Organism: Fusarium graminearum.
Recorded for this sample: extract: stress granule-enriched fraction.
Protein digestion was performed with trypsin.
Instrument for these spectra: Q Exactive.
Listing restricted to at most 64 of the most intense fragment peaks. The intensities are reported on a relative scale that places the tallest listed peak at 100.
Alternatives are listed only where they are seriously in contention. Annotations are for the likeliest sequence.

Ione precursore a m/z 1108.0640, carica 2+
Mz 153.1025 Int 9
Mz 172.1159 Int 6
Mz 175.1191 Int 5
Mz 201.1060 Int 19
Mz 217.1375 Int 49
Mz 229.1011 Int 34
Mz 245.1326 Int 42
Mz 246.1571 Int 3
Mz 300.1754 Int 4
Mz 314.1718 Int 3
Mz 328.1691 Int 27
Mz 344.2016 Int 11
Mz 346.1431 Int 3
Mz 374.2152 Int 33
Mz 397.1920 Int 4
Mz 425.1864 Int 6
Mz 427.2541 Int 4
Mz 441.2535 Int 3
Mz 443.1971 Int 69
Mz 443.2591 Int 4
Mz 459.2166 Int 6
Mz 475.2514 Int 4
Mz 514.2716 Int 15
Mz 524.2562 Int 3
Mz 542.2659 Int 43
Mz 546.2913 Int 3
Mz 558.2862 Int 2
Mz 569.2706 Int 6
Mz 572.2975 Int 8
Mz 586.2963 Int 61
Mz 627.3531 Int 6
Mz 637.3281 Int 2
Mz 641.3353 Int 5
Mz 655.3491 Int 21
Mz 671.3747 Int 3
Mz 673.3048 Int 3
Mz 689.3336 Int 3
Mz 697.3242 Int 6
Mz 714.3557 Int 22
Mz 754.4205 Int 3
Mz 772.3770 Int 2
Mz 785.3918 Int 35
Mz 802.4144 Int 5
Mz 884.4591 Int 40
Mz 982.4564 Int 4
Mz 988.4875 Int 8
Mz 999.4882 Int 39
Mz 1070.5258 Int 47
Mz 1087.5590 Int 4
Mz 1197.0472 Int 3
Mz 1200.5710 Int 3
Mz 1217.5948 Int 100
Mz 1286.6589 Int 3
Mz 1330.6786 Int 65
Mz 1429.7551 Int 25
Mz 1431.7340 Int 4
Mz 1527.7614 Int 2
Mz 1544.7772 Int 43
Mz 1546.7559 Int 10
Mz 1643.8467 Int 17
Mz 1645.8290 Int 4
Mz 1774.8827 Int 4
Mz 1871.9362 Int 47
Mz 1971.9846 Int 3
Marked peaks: 175.1191 y1, 246.1571 y2, 374.2152 y3, 586.2963 y5, 714.3557 y6, 785.3918 y7, 884.4591 y8, 999.4882 y9, 1070.5258 y10, 1217.5948 y11, 1330.6786 y12, 1429.7551 y13, 1544.7772 y14, 1643.8467 y15, 1774.8827 y16, 1871.9362 y17, 245.1326 b2, 344.2016 b3, 441.2535 b4, 572.2975 b5, 569.2706 y5-NH3, 697.3242 y6-NH3, 982.4564 y9-NH3, 1200.5710 y11-NH3, 1527.7614 y14-NH3, 217.1375 a2, 201.1060 int PM-CO, 229.1011 int PM, 314.1718 int VDV, 328.1691 int VPM, 346.1431 int MVD, 427.2541 int VDVI, 443.1971 int PMVD, 542.2659 int PMVDV, 655.3491 int PMVDVI
Shortlist:
* MIVPMVDVIFADVAQPDQAR	confident, 99%
Mods: none | Chemical formula: C98H159N25O29S2 | Mass error: -1.9 ppm | Backbone bonds with an ion: 17 of 19 | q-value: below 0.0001 | Protein match: rRNA 2'-O-methyltransferase fibrillarin (FUG_LOCUS512013, A0A2H3HP16) | Residues: 231-250 | Taxon: Gibberella zeae | Observed mass: 2214.113 Da